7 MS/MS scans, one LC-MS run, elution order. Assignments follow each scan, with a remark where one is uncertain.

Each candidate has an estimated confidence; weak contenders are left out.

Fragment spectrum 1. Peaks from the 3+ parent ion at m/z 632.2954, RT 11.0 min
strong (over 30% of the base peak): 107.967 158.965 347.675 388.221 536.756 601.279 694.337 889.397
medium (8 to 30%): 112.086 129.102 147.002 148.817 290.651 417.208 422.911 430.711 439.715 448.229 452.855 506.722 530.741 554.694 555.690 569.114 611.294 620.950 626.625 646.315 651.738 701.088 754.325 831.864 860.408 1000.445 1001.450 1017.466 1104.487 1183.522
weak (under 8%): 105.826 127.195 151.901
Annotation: 388.221: y4, 646.315: y7, 889.397: y9, 1017.466: y10, 1104.487: y11, 601.279: y12^2+, 290.651: b5^2+, 694.337: b6, 347.675: b6^2+, 439.715: b8^2+, 754.325: b14^2+, 129.102: y1-H2O, 1000.445: y10-NH3, 1183.522: y12-H2O, 860.408: b8-H2O, 430.711: b8-H2O^2+, 626.625: parent-NH3^3+, 112.086: immonium R-NH3, 1001.450: y10-NH3 13C
Peptide matches:
1) HRGTQNPSQDQGNSPSGK, probability 90%
Calculated monoisotopic mass: 1893.8678 Da
Matched intensity: 52%
Protein: Semenogelin-1 (SEMG1, P04279)
Residues: 136-153
Measured neutral mass: 1893.864 Da
Residues the ladder does not order: H1-Q5, D10-Q11, G12-S14, P15-K18

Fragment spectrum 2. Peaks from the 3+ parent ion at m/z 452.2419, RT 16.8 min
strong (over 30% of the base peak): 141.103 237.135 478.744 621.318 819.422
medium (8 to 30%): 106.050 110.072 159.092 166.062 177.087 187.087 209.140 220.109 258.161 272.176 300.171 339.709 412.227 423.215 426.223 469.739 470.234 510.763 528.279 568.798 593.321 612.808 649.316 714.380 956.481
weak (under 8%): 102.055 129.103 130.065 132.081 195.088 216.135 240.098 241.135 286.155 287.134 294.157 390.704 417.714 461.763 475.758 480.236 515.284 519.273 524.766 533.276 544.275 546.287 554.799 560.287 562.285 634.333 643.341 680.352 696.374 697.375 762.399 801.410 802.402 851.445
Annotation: 106.050: y1, 177.087: y2, 562.285: y5, 649.316: y6, 762.399: y7, 819.422: y8, 956.481: y9, 478.744: y9^2+, 528.279: y10^2+, 621.318: y11^2+, 300.171: b2, 593.321: b5, 287.134: y3-H2O, 544.275: y5-H2O, 801.410: y8-H2O, 802.402: y8-NH3, 469.739: y9-H2O^2+, 470.234: y9-NH3^2+, 519.273: y10-H2O^2+, 612.808: y11-NH3^2+, 272.176: a2, 195.088: int HG, 209.140: int VH-CO, 216.135: int SK, 237.135: int VH, 258.161: int WV-CO, 286.155: int WV, 294.157: int VHG, 423.215: int WVH, 480.236: int WVHG, 102.055: immonium E, 110.072: immonium H, 159.092: immonium W
Peptide matches:
1) LWVHGLSKEQAS, probability 99%
Calculated monoisotopic mass: 1353.7041 Da
Matched intensity: 68%
Protein: Semenogelin-2 (SEMG2, Q02383)
Residues: 166-177
Measured neutral mass: 1353.704 Da
Residues the ladder does not order: K8-Q10

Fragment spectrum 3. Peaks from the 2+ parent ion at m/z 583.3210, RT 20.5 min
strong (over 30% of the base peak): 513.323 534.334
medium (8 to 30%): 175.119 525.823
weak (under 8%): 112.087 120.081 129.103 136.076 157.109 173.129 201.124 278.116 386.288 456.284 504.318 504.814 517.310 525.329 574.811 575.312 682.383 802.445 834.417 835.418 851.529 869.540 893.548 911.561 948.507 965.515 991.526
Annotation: 575.312: y6, 802.445: y8, 965.515: y9, 201.124: b2, 173.129: a2, 574.811: parent-NH3^2+, 136.076: immonium Y
Peptide matches:
1) SLYNLGGNKSI, probability 55%
Measured neutral mass: 1164.627 Da

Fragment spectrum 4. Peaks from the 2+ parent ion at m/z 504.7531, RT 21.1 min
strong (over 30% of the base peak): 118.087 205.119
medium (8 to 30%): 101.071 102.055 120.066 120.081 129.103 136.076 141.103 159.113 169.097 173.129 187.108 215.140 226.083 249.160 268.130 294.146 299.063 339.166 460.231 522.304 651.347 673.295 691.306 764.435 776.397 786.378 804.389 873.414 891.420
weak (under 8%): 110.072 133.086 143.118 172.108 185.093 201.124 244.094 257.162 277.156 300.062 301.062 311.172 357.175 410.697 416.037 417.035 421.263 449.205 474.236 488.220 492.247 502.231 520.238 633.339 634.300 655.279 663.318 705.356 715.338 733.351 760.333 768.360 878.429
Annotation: 118.087: y1, 205.119: y2, 169.097: b2, 357.175: b4, 520.238: b5, 691.306: b8, 804.389: b9, 891.420: b10, 187.108: y2-H2O, 339.166: b4-H2O, 502.231: b5-H2O, 673.295: b8-H2O, 786.378: b9-H2O, 873.414: b10-H2O, 141.103: a2, 492.247: a5, 776.397: a9, 173.129: int LS-CO, 185.093: int PS, 201.124: int LS, 449.205: int PSTY, 136.076: immonium Y
Peptide matches:
1) APSTYGGGLSV, probability 99%
Calculated monoisotopic mass: 1007.4924 Da
Matched intensity: 52%
Measured neutral mass: 1007.492 Da
Residues the ladder does not order: A1-P2, S3-T4

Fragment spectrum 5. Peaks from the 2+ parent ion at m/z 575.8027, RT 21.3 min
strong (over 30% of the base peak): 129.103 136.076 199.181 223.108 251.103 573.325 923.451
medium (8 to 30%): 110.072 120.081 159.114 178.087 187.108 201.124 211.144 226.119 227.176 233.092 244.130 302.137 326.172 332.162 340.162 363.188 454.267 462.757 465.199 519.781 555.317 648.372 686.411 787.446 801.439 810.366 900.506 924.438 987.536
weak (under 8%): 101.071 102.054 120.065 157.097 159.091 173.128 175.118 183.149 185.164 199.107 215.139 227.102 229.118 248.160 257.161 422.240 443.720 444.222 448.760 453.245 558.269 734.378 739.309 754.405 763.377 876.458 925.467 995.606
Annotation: 120.065: y1, 248.160: y2, 363.188: y3, 573.325: y5, 686.411: y6, 801.439: y7, 900.506: y8, 987.536: y9, 251.103: b2, 465.199: b4, 102.054: y1-H2O, 555.317: y5-H2O, 233.092: b2-H2O, 332.162: b3-H2O, 223.108: a2, 159.114: int SV-CO, 183.149: int IP-CO, 187.108: int SV, 201.124: int DI-CO, 211.144: int IP, 229.118: int DI, 244.130: int DK, 302.137: int SVD, 326.172: int DIP, 454.267: int PLDK, 136.076: immonium Y
Peptide matches:
1) YSVDIPLDKT, probability 99%
Calculated monoisotopic mass: 1149.5918 Da
Matched intensity: 57%
Protein: Large ribosomal subunit protein eL27 (RPL27, P61353)
Residues: 85-94
Measured neutral mass: 1149.591 Da
Residues the ladder does not order: P6-L7

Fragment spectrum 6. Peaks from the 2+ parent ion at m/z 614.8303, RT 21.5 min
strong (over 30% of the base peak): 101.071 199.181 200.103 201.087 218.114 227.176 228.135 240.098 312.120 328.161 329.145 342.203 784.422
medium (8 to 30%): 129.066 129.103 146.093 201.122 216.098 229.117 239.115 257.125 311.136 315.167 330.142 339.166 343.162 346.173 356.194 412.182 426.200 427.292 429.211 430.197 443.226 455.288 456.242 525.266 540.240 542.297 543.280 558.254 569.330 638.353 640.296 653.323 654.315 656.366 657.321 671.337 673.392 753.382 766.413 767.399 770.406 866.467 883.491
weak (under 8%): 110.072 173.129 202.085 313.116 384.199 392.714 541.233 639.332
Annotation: 218.114: y2, 346.173: y3, 227.176: b2, 342.203: b3, 455.288: b4, 569.330: b5, 656.366: b6, 784.422: b7, 883.491: b8, 200.103: y2-H2O, 201.087: y2-NH3, 328.161: y3-H2O, 329.145: y3-NH3, 638.353: b6-H2O, 639.332: b6-NH3, 766.413: b7-H2O, 767.399: b7-NH3, 866.467: b8-NH3, 199.181: a2, 427.292: a4, 201.122: int LD-CO, 216.098: int SQ, 228.135: int IN, 229.117: int LD, 257.125: int QQ, 315.167: int INS, 330.142: int NSQ, 343.162: int DIN, 356.194: int QVQ, 429.211: int NSQV, 430.197: int DINS, 443.226: int INSQ, 101.071: immonium Q
Peptide matches:
1) ILDINSQVQQA, probability 99%
Calculated monoisotopic mass: 1227.6459 Da
Matched intensity: 71%
Protein: Sperm equatorial segment protein 1 (SPESP1, Q6UW49)
Residues: 230-240
Measured neutral mass: 1227.646 Da
Residues the ladder does not order: Q10-A11

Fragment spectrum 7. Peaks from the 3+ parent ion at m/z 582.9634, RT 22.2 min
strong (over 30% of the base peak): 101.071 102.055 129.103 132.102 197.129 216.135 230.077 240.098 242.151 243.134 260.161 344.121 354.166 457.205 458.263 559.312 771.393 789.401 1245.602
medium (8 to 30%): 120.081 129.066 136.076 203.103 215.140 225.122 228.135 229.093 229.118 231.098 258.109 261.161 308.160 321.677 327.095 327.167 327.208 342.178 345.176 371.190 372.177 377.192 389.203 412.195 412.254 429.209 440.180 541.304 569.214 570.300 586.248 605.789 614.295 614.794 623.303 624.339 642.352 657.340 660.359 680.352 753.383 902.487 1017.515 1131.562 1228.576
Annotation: 132.102: y1, 260.161: y2, 389.203: y3, 216.135: b2, 345.176: b3, 458.263: b4, 559.312: b5, 660.359: b6, 789.401: b7, 902.487: b8, 1017.515: b9, 1131.562: b10, 1245.602: b11, 623.303: b11^2+, 242.151: y2-H2O, 243.134: y2-NH3, 371.190: y3-H2O, 372.177: y3-NH3, 327.167: b3-H2O, 541.304: b5-H2O, 642.352: b6-H2O, 321.677: b6-H2O^2+, 771.393: b7-H2O, 1228.576: b11-NH3, 614.295: b11-H2O^2+, 614.794: b11-NH3^2+, 197.129: int LT-H2O, 203.103: int TT, 215.140: int LT, 228.135: int NI, 229.093: int NN, 229.118: int ID, 230.077: int DN, 231.098: int TE, 240.098: int EQ-H2O, 258.109: int EQ, 342.178: int NNI, 344.121: int DNN, 457.205: int IDNN, 101.071: immonium Q, 102.055: immonium E
Peptide matches:
1) SKELTTEIDNNIEQI, probability 99%
Calculated monoisotopic mass: 1745.8683 Da
Matched intensity: 76%
Protein: Keratin, type I cytoskeletal 10 (KRT10, P13645)
Residues: 344-358
Measured neutral mass: 1745.868 Da
Residues the ladder does not order: S1-K2

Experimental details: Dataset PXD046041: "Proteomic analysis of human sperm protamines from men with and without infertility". Taxon: Homo sapiens. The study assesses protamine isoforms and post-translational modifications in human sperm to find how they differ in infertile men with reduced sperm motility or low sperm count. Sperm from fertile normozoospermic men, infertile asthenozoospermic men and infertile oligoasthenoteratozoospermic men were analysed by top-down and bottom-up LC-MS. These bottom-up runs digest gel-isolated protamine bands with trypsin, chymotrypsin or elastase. Protease for the digest: trypsin. Acquired on Orbitrap Fusion Lumos.